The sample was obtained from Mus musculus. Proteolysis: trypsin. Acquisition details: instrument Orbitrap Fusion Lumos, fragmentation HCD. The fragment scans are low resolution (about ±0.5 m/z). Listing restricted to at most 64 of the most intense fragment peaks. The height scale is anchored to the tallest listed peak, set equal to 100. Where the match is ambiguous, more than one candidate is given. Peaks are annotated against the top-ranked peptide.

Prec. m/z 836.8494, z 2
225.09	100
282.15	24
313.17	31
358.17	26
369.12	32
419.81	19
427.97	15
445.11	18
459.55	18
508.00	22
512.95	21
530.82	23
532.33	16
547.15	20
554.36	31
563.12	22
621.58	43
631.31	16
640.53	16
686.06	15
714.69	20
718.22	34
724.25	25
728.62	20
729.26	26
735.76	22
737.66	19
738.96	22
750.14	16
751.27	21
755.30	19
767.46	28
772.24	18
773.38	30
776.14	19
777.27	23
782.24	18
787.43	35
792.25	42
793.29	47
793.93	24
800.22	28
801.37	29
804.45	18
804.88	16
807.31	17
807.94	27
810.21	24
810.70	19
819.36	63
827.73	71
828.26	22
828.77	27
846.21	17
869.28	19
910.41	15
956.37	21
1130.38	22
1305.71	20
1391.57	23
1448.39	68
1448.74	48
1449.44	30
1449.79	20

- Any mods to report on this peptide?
  The answer is no.

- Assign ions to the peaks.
  225.09: b2 | 827.73: p-H2O 2+ | 1448.74: y16 | 793.29: y17 2+ | 369.12: b4 | 282.15: b3 | 1391.57: y15 | 1130.38: y12 | 956.37: y10 | 869.28: y9 | 782.24: y8 | 804.45: b9

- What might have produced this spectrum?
  SHGSSSSSSSSSSSSEAK
Probability: 99%